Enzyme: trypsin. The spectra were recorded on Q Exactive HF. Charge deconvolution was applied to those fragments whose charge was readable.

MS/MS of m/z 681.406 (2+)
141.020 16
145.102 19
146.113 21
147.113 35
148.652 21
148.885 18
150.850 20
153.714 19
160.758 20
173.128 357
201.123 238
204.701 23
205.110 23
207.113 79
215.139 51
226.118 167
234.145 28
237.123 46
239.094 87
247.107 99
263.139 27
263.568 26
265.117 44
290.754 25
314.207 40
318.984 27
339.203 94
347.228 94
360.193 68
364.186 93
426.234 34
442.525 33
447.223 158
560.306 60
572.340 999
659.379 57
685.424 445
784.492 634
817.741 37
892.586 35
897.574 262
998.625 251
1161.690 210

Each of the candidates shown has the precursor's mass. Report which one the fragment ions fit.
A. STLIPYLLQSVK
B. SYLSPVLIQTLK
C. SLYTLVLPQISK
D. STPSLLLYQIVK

Answer: C
b and y ions matched in the spectrum: 1 for A, 3 for B, 11 for C and 1 for D.

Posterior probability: 0.99
Fragment matches: y1 at 147.113, a2 at 173.128, b2 at 201.123, int(TL) at 215.139, int(PQ) at 226.118, y2 at 234.145, int(YT-CO) at 237.123, int(YT-H2O) at 247.107, int(YT) at 265.117, int(TLV) at 314.207, int(LPQ) at 339.203, y3 at 347.228, b3 at 364.186, int(PQIS) at 426.234, b4-H2O at 447.223, b5-H2O at 560.306, y5 at 572.340, b6-H2O at 659.379, y6 at 685.424, y7 at 784.492, y8 at 897.574, y9 at 998.625, y10 at 1161.690